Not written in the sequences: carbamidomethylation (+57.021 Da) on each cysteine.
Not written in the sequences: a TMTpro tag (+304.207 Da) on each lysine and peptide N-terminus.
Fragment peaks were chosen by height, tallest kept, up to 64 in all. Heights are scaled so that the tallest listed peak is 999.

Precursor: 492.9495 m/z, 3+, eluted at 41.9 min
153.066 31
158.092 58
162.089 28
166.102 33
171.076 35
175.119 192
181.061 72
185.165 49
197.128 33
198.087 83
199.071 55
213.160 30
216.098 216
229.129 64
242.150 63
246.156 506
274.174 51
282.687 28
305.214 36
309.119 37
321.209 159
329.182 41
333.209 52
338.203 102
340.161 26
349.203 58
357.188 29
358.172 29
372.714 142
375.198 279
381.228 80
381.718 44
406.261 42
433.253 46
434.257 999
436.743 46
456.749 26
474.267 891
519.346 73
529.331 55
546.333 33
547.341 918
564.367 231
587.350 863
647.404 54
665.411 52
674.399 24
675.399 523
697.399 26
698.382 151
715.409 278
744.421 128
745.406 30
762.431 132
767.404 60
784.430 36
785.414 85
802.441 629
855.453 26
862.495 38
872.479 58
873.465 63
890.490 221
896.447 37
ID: ELQSQIVEAR - very high, 99%
Chemical formula: C57[13C]7H110N16[15N]2O21; Precursor error: -0.1 ppm; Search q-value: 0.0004; Protein match: Dolichol-phosphate mannosyltransferase subunit 3 (Dpm3, Q9D1Q4); Protein positions: 73-82; Species: Mus musculus; Stretches of unproven order: none
Labelled peaks:
158.092	y1-NH3
175.119	y1
185.165	internal IV-CO
198.087	internal QS-H2O
213.160	internal IV
216.098	internal QS
229.129	y2-NH3
242.150	internal LQ
246.156	y2
305.214	cleaved tag
329.182	internal LQS
349.203	y6-H2O++
357.188	y3-H2O
358.172	y3-NH3
375.198	y3
406.261	a1
434.257	b1
456.749	y8-H2O++
474.267	y4
519.346	a2
529.331	b2-H2O
547.341	b2
587.350	y5
647.404	a3
675.399	b3
697.399	y6-H2O
698.382	y6-NH3
715.409	y6
744.421	b4-H2O
745.406	b4-NH3
762.431	b4
784.430	y7-H2O
785.414	y7-NH3
802.441	y7
862.495	a5
872.479	b5-H2O
873.465	b5-NH3
890.490	b5

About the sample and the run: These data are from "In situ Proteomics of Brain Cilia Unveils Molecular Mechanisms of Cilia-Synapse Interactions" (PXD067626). The sample derives from Mus musculus. Sample details: extract: streptavidin-enriched biotinylated proteins; fraction: fraction 2. The protein sample was treated with trypsin for digestion. Fragmented using HCD.